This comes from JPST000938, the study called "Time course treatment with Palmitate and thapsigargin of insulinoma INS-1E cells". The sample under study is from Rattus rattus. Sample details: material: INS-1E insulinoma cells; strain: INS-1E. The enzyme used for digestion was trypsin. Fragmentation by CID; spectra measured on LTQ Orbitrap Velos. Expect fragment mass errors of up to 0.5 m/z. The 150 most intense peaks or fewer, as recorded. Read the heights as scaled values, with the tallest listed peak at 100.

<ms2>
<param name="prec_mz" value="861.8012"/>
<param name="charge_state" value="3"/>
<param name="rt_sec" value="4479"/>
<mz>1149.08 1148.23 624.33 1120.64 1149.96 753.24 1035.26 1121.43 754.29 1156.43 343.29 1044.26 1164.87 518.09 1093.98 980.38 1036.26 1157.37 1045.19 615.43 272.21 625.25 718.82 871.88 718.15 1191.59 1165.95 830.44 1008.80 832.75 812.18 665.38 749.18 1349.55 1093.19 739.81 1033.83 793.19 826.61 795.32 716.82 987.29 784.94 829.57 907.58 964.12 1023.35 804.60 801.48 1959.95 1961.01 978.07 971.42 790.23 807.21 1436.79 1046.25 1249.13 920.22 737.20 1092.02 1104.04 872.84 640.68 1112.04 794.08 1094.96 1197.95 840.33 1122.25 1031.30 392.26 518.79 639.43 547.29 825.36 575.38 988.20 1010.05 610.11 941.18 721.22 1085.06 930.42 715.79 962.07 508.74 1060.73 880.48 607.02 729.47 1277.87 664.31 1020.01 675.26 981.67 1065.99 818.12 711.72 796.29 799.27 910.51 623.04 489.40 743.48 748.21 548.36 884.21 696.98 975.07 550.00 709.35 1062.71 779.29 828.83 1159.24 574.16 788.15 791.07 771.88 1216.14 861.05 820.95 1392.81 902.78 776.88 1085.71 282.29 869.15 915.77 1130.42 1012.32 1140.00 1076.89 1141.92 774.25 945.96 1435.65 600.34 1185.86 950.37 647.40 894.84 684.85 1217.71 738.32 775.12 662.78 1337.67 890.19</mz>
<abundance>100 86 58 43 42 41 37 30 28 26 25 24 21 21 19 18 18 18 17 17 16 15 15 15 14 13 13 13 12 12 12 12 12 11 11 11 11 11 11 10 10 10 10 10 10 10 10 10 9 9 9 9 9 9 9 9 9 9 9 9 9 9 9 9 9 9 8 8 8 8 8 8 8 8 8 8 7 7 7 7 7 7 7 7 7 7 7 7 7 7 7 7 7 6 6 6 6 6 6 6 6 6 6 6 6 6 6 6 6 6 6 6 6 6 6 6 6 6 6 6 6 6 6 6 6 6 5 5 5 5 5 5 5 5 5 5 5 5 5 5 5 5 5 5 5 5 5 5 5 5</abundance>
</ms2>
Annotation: y2+ at 272.21 | y3+ at 343.29 | y7+ at 753.24 | y8+ at 840.33 | y9+ at 987.29 | y11+ at 1191.59 | y13+ at 1435.65 | y13++ at 718.82 | b4+ at 737.20 | b7+ at 1035.26 | b10+ at 1392.81 | b10++ at 696.98 | b17++ at 1085.71 | b19++ at 1156.43 | y15-H2O++ at 801.48 | b18-H2O++ at 1112.04 | a1+ at 392.26 | y6+ or b3+ at 624.33 | b15-H2O++ or y18-H2O++ at 971.42 | b15++ or y18++ at 980.38 | a8+ or b18++ at 1120.64 | b15+ or y18+ at 1959.95 | b4+ M+1 at 738.32 | y9+ M+1 at 988.20 | b7+ M+1 at 1036.26
Candidates, best first:
  [+304.2054]-N[+0.9840]GFLNLALPFFGFSEPLAAPR | leaning
  [+304.2054]-NGFLN[+0.9840]LALPFFGFSEPLAAPR | doubtful
Positional isomers that this scan does not fully resolve.
Protein: Ubiquitin-like modifier-activating enzyme 1 (Uba1, Q5U300)
Precursor neutral mass: 2582.382 Da